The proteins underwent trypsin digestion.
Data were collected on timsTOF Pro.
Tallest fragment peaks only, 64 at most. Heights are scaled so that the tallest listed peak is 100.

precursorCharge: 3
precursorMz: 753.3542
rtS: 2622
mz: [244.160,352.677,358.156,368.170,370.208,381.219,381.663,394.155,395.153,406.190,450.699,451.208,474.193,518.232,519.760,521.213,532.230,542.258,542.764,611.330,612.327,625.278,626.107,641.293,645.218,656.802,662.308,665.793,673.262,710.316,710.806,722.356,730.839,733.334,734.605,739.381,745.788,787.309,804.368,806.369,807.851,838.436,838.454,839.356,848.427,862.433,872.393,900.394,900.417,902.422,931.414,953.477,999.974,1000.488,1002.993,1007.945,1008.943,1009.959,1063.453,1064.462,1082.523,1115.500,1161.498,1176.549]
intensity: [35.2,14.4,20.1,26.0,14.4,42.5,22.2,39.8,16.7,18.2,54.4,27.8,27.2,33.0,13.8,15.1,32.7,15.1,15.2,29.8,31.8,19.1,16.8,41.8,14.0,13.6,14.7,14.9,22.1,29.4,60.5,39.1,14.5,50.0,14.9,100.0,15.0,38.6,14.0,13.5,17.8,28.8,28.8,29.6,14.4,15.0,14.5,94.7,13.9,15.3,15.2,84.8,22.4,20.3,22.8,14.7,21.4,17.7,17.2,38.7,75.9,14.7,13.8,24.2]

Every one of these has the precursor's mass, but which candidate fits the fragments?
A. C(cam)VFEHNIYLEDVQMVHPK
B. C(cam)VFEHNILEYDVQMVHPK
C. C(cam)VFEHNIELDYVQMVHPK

A, sequence C(cam)VFEHNIYLEDVQMVHPK. The counts of b and y ions that match are 15 for A, 11 for B and 10 for C.

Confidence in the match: 0.99
Fragment assignments: y6+ at 739.381, b7+ at 900.394, y8+ at 953.477, y9+ at 1082.523, b11++ at 710.806, b7++ at 450.699, y3+ at 381.219, b6++ at 394.155, y6-NH3+ at 722.356, b6+ at 787.309, y2+ at 244.160, b8++ at 532.230, y5+ at 611.330, y7+ at 838.454, int(DVQM) at 474.193, int(MVH) at 368.170, b9+ at 1176.549, y16++ at 999.974, b5+ at 673.262, int(LED) at 358.156, int(YLE) at 406.190, b8+ at 1063.453, b16++ at 1007.945, a7+ at 872.393